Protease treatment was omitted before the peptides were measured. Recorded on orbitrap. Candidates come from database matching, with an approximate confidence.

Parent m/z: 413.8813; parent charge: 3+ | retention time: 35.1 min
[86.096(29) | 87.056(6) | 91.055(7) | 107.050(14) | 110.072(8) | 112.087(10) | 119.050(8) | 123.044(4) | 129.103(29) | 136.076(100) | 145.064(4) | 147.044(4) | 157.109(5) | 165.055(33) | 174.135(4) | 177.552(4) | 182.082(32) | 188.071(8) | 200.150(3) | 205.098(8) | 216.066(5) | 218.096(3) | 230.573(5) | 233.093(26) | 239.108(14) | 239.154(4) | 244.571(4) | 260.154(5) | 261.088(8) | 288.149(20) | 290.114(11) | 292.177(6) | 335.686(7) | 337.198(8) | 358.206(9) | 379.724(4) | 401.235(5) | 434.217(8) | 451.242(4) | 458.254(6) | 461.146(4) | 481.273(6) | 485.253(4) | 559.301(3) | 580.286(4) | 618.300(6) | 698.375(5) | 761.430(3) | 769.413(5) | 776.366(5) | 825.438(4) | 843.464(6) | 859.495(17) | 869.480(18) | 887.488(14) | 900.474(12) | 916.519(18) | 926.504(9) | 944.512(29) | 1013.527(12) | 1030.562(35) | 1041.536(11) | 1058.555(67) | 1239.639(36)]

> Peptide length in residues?
11 amino acid residues.

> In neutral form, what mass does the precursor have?
1238.622 Da, calculated as (m/z − 1.00728) × 3.

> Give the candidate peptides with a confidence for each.
RMLGTRATGNY (confidence 99%)

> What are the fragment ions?
136.076  Imm-Y
1058.555  b10
1030.562  a10
182.082  y1
944.512  b9
86.096  Imm-L/I
288.149  b2
916.519  a9
869.480  b8-H2O
859.495  a8
887.488  b8
1041.536  b10-NH3
112.087  Imm-R-NH3
926.504  b9-H2O
358.206  b6^2
87.056  Imm-N
458.254  b4
401.235  b3
698.375  b6-NH3
260.154  a2
769.413  b7-NH3
559.301  b5